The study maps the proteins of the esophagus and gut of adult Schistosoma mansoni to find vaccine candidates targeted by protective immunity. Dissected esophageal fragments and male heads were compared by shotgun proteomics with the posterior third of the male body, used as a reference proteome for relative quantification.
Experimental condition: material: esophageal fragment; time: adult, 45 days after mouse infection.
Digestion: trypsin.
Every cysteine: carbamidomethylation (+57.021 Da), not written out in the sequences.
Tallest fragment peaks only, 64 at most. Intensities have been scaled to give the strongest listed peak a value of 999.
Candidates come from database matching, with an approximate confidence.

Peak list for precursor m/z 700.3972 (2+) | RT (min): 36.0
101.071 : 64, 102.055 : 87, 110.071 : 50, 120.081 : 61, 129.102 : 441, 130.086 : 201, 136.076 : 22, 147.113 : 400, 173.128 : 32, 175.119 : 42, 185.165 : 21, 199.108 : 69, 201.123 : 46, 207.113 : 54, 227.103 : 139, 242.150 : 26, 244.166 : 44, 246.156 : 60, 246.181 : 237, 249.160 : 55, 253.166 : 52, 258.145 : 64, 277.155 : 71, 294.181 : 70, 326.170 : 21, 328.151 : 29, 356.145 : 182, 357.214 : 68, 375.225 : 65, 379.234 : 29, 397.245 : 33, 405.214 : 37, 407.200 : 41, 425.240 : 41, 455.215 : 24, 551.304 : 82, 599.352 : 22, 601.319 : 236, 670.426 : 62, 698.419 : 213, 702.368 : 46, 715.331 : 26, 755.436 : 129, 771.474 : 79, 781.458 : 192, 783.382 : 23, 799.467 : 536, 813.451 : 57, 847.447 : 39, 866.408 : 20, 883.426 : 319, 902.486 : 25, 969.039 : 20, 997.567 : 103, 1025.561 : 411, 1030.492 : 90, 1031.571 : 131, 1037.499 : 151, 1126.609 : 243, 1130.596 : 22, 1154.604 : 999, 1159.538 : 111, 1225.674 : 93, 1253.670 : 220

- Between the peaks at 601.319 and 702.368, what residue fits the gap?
  A gap of 101.049 fits threonine (T), residue mass 101.048.

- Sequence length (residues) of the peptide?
  Number of residues: 12.

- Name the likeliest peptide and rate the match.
  IRDLTVTPEEVK (confidence 0.90)

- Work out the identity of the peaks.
  1154.604,b10
799.467,b7
129.102,y1-H2O
1025.561,b9
147.113,y1
1126.609,a10
246.181,y2
601.319,y5
1253.670,b11
698.419,b6
130.086,y1-NH3
781.458,b7-H2O
356.145,internal PEE
227.103,internal PE
997.567,a9
1225.674,a11
102.055,imm E
771.474,a7
199.108,internal TP
357.214,y3-H2O
375.225,y3
670.426,a6
253.166,b2-NH3
201.123,internal TV
702.368,y6
173.128,internal TV-CO
328.151,internal TPE
902.486,y8
455.215,internal PEEV
599.352,b5
1130.596,y10

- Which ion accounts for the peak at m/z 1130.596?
  The signal at m/z 1130.596 is annotated y10: the last 10 residues (DLTVTPEEVK), charge 1+.

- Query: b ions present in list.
  b5, b6, b7, b9, b10 and b11.

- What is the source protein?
  Basement membrane-specific heparan sulfate proteoglycan core protein (A0A5K4F322), residues 616 to 627; the same sequence is also encoded elsewhere (other genes: 1).

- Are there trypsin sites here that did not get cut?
  The chain stayed uncut after R2, which makes 1.